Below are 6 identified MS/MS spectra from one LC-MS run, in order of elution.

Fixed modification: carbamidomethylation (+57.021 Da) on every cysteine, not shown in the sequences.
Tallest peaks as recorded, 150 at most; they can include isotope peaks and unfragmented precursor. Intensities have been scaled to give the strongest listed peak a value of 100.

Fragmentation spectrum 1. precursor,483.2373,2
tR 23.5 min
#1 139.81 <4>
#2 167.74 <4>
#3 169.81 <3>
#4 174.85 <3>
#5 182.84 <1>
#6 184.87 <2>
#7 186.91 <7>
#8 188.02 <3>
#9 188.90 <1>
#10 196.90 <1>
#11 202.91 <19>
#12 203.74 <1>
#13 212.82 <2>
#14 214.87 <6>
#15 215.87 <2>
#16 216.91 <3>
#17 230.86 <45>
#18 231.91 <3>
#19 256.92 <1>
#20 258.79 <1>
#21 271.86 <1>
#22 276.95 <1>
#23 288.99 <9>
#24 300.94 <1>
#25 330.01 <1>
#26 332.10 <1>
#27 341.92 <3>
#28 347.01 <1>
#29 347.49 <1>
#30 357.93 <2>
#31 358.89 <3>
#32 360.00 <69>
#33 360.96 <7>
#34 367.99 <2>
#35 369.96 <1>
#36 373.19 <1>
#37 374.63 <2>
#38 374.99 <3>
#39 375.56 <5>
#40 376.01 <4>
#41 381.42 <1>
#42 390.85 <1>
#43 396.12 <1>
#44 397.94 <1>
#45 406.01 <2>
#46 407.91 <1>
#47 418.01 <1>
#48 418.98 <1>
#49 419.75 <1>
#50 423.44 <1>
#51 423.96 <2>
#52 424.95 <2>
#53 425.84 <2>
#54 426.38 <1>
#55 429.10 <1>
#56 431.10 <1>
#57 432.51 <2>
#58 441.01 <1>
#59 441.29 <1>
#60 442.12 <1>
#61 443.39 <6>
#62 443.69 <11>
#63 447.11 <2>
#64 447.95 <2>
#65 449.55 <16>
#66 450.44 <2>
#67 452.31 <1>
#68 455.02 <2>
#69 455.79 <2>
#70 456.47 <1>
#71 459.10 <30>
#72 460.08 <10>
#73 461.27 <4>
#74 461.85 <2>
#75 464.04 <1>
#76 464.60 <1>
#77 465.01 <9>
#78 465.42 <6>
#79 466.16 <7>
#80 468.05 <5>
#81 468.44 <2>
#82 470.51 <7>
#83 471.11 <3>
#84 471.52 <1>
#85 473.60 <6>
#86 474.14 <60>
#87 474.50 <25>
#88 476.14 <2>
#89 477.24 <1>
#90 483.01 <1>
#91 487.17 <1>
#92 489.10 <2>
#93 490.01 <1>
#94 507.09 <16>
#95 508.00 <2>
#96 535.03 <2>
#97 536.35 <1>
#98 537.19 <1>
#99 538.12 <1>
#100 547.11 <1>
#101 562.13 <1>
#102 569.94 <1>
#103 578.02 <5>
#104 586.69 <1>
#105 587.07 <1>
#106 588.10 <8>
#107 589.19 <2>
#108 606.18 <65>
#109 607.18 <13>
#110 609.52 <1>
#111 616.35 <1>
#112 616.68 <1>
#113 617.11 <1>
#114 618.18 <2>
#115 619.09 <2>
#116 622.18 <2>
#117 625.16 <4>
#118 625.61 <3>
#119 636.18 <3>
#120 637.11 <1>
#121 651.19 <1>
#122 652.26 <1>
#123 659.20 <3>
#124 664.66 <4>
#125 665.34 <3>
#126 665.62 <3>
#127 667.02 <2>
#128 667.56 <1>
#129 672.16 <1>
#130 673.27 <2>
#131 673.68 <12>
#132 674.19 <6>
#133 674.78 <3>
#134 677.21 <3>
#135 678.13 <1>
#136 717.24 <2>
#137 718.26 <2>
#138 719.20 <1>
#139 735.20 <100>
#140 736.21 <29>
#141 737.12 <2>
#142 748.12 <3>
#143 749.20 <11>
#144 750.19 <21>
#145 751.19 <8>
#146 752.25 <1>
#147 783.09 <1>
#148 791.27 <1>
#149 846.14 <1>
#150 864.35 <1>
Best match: TEEFVANR - 0.99
Molecular formula: C41H64N12O15
Calculated monoisotopic mass: 964.4614 Da
Ion assignments:
y6+	735.20
b3+ or y3+	360.00
y5+	606.18
precursor-H2O++	474.14
b2+	230.86
y4+	459.10
y6+ iso1	736.21
a2+	202.91
b4+	507.09
y5+ iso1	607.18
y4+ iso1	460.08
y2+	288.99
b5-H2O+	588.10
b6+	677.21
b6-H2O+	659.20
b4-H2O+	489.10
b5-H2O+ iso1	589.19
b4+ iso1	508.00
b6+ iso1	678.13

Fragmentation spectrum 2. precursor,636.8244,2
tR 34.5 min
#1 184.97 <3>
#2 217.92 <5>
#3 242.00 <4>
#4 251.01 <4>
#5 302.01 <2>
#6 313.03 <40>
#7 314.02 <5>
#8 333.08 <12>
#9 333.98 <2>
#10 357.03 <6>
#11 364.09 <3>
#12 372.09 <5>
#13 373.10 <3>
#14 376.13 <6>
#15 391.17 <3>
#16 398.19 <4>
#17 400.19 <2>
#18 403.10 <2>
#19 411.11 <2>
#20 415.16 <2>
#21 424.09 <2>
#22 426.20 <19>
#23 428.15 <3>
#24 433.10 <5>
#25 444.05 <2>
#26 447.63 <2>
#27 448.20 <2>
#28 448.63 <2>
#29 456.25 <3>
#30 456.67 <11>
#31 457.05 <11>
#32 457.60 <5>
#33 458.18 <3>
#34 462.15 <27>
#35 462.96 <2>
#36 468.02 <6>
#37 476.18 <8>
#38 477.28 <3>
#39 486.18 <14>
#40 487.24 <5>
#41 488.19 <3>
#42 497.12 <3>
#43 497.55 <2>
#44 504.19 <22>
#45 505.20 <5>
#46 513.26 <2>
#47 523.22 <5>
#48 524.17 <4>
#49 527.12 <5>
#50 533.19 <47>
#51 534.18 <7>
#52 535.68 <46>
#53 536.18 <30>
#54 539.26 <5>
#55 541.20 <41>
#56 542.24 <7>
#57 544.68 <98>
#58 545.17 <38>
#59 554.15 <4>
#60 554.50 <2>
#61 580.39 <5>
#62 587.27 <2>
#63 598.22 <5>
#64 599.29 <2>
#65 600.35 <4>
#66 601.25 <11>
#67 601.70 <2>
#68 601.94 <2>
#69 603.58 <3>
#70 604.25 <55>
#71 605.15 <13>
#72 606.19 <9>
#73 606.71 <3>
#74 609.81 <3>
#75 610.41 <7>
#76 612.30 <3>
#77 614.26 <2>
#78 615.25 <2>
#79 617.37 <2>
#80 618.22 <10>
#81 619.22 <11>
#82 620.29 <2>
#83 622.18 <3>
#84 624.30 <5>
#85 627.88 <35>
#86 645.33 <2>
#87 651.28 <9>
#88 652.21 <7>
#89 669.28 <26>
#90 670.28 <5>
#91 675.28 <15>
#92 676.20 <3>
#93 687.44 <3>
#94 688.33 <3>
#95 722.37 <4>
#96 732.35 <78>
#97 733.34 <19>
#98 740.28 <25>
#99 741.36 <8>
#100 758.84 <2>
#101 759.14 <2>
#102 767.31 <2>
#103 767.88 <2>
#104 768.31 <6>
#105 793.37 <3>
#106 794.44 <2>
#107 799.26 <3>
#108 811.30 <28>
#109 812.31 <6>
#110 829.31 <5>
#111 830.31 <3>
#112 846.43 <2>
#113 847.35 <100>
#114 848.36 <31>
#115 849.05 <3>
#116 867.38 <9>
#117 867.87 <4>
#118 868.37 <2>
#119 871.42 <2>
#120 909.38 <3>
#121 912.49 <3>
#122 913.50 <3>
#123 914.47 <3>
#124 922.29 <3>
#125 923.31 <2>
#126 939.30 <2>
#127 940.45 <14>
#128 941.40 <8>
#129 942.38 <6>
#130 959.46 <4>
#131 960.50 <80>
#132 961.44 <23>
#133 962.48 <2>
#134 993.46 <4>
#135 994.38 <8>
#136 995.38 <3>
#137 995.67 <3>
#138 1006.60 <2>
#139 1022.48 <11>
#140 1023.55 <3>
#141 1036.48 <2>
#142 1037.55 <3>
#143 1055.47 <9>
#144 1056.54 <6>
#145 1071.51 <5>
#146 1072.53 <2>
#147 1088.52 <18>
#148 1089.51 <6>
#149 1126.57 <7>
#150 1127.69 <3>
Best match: ALQLDGAAAEDAK - 0.99
Molecular formula: C53H89N15O21
Calculated monoisotopic mass: 1271.6357 Da
Ion assignments:
y9+	847.35
y11++	544.68
y10+	960.50
y8+	732.35
y6+	604.25
y5+	533.19
b5+	541.20
b3+	313.03
precursor-H2O++	627.88
y9+ iso1	848.36
b9+	811.30
y4+	462.15
b7+	669.28
b8+	740.28
y10+ iso1	961.44
b4+	426.20
y8+ iso1	733.34
y11+	1088.52
y7+	675.28
b10+	940.45
y6+ iso1	605.15
y3+	333.08
y12++	601.25
b11+	1055.47
b7-H2O+	651.28
b10+ iso1	941.40
b8+ iso1	741.36
b12+	1126.57
b5+ iso1	542.24
y5+ iso1	534.18
y11+ iso1	1089.51
b11+ iso1	1056.54
b9+ iso1	812.31
b6+	598.22
b5-H2O+	523.22
b7+ iso1	670.28
y9-H2O+	829.31
a4+	398.19
b8-H2O+	722.37
b12+ iso1	1127.69
y7+ iso1	676.20
b9-H2O+	793.37
b2+	184.97
y4+ iso1	462.96
b6+ iso1	599.29
a5+	513.26

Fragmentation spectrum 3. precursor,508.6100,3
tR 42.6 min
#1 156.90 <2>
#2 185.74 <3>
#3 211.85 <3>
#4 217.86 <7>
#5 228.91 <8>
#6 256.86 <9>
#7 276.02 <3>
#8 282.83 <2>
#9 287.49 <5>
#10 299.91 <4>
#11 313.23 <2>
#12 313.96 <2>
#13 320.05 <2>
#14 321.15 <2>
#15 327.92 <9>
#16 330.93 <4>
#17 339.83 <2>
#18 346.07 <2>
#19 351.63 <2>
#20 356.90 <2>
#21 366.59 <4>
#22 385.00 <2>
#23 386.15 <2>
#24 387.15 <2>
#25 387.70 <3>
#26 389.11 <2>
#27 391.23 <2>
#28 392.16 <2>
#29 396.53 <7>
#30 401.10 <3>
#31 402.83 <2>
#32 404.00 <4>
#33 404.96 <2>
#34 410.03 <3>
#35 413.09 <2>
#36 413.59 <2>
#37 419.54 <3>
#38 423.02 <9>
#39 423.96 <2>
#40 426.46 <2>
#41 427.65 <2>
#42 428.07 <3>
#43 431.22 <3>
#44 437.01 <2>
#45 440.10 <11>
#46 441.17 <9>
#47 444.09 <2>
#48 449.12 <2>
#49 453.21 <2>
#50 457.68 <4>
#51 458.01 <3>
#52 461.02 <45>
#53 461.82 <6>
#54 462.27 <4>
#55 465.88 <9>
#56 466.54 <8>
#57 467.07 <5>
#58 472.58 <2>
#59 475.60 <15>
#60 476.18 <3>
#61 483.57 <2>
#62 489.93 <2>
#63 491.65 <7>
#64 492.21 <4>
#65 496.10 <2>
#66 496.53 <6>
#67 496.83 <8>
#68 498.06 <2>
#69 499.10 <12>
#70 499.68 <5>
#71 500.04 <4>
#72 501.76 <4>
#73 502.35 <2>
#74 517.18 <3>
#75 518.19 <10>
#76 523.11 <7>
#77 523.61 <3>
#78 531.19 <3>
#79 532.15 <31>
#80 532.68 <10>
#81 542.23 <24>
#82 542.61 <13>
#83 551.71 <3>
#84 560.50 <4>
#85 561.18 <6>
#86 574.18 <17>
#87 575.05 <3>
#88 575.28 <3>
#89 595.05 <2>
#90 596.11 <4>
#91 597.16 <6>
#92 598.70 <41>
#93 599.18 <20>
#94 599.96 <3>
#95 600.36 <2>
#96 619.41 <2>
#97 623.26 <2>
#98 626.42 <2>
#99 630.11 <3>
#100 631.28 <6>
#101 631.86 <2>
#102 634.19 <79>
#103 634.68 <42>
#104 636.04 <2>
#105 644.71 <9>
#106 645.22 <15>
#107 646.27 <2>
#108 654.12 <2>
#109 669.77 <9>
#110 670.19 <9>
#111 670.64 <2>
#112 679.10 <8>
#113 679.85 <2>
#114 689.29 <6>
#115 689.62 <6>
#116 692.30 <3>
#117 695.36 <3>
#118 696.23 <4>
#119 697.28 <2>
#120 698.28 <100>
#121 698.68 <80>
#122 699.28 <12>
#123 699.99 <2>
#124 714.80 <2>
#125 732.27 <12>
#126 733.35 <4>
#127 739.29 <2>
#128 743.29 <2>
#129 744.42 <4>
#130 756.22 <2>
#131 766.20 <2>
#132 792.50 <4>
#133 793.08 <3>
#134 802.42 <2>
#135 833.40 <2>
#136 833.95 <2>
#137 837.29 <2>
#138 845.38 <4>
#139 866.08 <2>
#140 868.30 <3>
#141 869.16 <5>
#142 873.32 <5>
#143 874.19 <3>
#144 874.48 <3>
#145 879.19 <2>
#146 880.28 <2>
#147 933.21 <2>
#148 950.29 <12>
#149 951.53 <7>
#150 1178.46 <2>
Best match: GAGAALTHISAIGADAK - 0.99
Molecular formula: C65H110N20O22
Calculated monoisotopic mass: 1522.8104 Da
From protein: Complex I NDUFA9 subunit family protein (HLI17_08275, A0A7Y2W4K9)
Ion assignments:
y15++	698.28
y13++	634.19
y5+	461.02
y12++	598.70
b12++	532.15
y6+	574.18
b11++	475.60
y7+	645.22
y11++	542.61
y8+	732.27
b11+	950.29
b10++	440.10
y14++	670.19
y15+++	465.88
b15-H2O++	644.71
b5+	327.92
b4+	256.86
b6-H2O+ or y9++	423.02
y4+	404.00
y8+ iso1	733.35
y9+	845.38
y6+ iso1	575.05
y7+ iso1	646.27

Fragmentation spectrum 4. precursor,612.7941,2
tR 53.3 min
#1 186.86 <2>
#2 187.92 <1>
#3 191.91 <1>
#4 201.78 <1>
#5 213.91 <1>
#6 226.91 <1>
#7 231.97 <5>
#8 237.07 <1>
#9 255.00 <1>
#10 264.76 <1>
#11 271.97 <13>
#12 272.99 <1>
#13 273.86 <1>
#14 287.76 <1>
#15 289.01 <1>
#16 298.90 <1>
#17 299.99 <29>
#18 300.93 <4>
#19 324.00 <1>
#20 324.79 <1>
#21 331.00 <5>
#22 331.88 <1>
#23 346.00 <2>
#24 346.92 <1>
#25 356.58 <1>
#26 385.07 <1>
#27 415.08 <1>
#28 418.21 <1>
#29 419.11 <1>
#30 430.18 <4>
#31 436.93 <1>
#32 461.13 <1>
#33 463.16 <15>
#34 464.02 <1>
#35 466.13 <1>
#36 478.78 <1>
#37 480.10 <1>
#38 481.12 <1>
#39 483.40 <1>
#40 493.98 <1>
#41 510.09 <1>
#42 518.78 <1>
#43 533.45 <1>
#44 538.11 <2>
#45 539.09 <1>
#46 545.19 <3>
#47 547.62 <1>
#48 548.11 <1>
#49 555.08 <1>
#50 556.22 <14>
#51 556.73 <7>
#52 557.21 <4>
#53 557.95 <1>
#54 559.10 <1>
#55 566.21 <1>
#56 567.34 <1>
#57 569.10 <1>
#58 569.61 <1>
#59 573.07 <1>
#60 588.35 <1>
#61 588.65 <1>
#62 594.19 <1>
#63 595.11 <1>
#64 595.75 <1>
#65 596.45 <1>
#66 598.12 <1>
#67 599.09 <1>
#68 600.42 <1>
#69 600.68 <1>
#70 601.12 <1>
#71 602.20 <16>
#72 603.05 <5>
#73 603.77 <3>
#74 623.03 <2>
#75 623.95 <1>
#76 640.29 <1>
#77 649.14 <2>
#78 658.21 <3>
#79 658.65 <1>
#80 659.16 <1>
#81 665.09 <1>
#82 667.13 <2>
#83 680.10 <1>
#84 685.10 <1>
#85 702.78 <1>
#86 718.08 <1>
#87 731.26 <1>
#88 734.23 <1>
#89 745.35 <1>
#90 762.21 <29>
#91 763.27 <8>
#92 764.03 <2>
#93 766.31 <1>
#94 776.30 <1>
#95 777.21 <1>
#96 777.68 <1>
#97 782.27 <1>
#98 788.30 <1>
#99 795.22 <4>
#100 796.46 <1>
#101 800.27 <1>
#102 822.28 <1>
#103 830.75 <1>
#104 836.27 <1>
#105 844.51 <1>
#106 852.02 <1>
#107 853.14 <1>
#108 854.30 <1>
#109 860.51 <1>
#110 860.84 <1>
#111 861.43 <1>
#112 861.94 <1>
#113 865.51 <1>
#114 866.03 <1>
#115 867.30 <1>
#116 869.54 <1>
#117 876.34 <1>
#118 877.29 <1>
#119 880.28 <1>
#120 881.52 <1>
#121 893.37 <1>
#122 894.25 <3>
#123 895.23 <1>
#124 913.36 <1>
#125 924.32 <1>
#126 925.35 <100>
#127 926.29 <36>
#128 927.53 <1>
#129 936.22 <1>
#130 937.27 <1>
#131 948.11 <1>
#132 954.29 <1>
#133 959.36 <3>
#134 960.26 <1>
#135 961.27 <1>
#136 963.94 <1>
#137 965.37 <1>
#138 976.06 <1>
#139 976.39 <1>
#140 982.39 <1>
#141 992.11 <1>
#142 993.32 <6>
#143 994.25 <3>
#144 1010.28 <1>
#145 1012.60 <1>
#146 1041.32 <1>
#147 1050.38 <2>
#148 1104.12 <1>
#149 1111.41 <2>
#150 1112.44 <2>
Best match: IWYCGDVVGR - 0.99
Molecular formula: C55H81N15O15S
Calculated monoisotopic mass: 1223.5757 Da
Ion assignments:
y8+	925.35
y8+ iso1	926.29
b2+	299.99
y7+	762.21
y6+	602.20
b3+	463.16
y9++	556.22
a2+	271.97
y7+ iso1	763.27
b8+	993.32
y6+ iso1	603.05
y3+	331.00
y2+	231.97
y4+	430.18
b6+	795.22
precursor-H2O++	603.77
y5+	545.19
b7+	894.25
b8+ iso1	994.25
b3+ iso1	464.02
b7+ iso1	895.23

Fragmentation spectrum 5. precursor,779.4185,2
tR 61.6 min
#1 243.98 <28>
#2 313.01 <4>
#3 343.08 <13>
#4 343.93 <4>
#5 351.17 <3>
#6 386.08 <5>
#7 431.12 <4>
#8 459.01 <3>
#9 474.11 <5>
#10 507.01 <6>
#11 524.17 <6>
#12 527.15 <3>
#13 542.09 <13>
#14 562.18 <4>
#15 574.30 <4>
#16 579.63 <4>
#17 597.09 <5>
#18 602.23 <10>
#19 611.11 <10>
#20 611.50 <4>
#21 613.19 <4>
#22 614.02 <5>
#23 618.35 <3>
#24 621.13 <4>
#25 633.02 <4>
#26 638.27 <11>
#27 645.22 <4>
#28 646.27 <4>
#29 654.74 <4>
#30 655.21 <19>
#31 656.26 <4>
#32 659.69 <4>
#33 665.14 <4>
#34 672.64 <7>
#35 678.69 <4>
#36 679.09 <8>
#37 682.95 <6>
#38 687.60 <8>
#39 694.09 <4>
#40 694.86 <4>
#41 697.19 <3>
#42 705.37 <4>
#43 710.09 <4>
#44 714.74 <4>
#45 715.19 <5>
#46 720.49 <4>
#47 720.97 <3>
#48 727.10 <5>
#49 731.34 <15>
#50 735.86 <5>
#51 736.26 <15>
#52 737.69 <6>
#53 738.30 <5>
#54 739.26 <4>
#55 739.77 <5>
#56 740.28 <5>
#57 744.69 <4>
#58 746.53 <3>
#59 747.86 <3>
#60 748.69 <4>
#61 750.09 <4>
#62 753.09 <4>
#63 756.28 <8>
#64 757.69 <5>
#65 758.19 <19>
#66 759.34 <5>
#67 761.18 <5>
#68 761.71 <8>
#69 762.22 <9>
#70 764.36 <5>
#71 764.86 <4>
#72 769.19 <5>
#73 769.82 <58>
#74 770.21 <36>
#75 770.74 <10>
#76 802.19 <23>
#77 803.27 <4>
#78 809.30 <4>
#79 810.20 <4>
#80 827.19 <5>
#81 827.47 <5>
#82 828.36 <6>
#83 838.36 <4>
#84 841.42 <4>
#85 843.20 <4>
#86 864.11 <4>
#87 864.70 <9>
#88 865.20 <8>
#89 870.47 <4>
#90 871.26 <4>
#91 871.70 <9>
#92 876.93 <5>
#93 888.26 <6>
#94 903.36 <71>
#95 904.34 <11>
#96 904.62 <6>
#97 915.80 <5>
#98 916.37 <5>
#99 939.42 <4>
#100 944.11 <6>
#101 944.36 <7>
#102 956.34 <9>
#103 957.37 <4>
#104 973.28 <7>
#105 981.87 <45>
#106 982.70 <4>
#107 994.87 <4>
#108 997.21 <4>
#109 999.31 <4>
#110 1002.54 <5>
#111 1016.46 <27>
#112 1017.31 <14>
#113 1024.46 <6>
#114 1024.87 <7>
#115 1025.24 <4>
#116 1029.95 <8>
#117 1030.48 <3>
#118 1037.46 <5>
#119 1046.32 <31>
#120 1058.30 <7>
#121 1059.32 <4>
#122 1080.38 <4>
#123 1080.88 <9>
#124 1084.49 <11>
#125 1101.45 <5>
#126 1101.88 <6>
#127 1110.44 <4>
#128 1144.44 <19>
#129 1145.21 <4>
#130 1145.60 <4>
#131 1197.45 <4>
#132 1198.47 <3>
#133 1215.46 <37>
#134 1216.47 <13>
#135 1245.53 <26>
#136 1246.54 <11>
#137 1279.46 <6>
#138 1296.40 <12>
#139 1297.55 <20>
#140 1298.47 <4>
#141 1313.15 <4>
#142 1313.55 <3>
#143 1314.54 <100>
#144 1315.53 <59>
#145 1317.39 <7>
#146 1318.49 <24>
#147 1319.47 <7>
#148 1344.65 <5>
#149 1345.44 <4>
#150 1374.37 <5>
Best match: VNVTQITAEQMVPK - 0.99
Molecular formula: C67H116N18O22S
Calculated monoisotopic mass: 1556.8232 Da
Ion assignments:
b12+	1314.54
y8+	903.36
b12+ iso1	1315.53
b11+	1215.46
precursor-H2O++	770.21
y2+	243.98
y9+	1016.46
y11+	1245.53
y7+	802.19
b12-NH3+	1297.55
y10+	1144.44
b6+	655.21
y6+	731.34
y9+ iso1	1017.31
b11+ iso1	1216.47
y3+	343.08
b5+	542.09
y11+ iso1	1246.54
b6-NH3+	638.27
y8+ iso1	904.34
b10+	1084.49
y5+	602.23
b9+	956.34
b7+	756.28
b5-H2O+	524.17
b7-H2O+	738.30
y4+	474.11
y12+	1344.65
a4+	386.08
b3+	313.01
b6+ iso1	656.26
b8-H2O+	809.30
b9+ iso1	957.37
b9-NH3+	939.42
y7+ iso1	803.27
b11-H2O+	1197.45
b12-NH3+ iso1	1298.47

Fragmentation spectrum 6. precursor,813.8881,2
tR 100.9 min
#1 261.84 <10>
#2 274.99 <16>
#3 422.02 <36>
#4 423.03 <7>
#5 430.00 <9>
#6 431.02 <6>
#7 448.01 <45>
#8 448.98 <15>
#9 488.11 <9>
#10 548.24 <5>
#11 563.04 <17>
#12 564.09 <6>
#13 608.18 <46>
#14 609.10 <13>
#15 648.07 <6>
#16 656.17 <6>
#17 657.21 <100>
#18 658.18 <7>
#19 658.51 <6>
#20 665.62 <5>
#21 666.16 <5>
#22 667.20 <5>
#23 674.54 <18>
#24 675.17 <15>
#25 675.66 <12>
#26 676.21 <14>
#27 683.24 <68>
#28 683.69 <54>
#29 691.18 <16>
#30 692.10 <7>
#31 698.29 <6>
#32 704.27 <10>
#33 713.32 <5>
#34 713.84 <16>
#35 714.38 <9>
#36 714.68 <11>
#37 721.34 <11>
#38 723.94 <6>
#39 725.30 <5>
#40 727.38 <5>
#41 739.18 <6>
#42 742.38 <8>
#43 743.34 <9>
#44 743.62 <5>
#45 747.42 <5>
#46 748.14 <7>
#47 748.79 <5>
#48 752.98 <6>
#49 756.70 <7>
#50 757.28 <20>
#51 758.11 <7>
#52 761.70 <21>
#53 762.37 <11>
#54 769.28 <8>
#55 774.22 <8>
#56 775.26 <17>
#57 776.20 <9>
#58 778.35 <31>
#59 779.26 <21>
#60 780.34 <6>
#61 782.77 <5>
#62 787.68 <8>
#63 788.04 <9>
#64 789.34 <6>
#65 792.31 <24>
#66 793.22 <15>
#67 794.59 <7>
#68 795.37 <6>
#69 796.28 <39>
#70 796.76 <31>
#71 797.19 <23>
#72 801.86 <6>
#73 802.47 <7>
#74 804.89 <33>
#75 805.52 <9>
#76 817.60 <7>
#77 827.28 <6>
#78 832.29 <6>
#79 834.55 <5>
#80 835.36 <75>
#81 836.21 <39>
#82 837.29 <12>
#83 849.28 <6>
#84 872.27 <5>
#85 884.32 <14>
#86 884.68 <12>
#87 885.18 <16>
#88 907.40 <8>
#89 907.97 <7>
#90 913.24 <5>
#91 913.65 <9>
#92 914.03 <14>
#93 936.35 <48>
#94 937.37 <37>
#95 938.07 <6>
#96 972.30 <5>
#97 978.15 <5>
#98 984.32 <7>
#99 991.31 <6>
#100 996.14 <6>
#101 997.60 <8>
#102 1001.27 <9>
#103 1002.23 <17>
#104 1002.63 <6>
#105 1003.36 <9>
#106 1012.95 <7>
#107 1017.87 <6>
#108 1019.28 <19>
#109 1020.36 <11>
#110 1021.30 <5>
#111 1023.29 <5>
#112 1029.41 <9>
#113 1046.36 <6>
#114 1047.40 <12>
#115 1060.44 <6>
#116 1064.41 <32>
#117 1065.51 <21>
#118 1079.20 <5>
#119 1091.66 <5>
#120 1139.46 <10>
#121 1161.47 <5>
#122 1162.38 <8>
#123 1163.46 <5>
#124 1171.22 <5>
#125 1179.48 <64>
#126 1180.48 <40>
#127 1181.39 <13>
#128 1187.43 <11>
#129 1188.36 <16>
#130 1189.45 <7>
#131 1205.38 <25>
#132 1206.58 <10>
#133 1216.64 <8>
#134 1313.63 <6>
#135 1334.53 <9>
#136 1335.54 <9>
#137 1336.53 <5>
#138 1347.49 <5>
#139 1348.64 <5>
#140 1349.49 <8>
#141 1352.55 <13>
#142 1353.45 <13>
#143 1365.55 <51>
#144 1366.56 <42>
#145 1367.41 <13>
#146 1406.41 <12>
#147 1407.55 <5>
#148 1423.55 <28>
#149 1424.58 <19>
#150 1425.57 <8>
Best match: NFWDQTGGLWFAGK - 0.99
Molecular formula: C78H103N19O20
Calculated monoisotopic mass: 1625.7627 Da
Ion assignments:
y8+	835.36
y12++	683.24
y11+	1179.48
y12+	1365.55
y9+	936.35
y5+	608.18
b3+	448.01
y12+ iso1	1366.56
y11+ iso1	1180.48
y8+ iso1	836.21
y4+	422.02
precursor-H2O++	804.89
y10+	1064.41
y7+	778.35
b12+	1423.55
b10+	1205.38
b6+	792.31
y10+ iso1	1065.51
b12+ iso1	1424.58
b9+	1019.28
b9-NH3+	1002.23
b6-NH3+	775.26
b4+	563.04
b10-NH3+	1188.36
y3+	274.99
b5+	691.18
b3+ iso1	448.98
b6+ iso1	793.22
b11+	1352.55
y5+ iso1	609.10
b11+ iso1	1353.45
b12-NH3+	1406.41
y10-NH3+	1047.40
b9+ iso1	1020.36
b10-H2O+	1187.43
y6+	721.34
y6-NH3+	704.27
b11-NH3+	1335.54
b11-H2O+	1334.53
b6-NH3+ iso1	776.20
b9-H2O+	1001.27
b3-H2O+	430.00
b6-H2O+	774.22
y4+ iso1	423.03
b10-NH3+ iso1	1189.45
b5+ iso1	692.10
y10-H2O+	1046.36
a9+	991.31
b4+ iso1	564.09
b7+	849.28
b7-NH3+	832.29
b11-NH3+ iso1	1336.53
y11-H2O+	1161.47
y12-H2O+	1347.49
b12-NH3+ iso1	1407.55

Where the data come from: Organism(s): Rhizobium cf. leguminosarum. Sample details: material: whole cell lysate; treatment: sulfoquinovose. Digestion was done with trypsin. How were the spectra acquired? On LTQ Orbitrap Elite, using CID. Expect fragment mass errors of up to 0.5 m/z.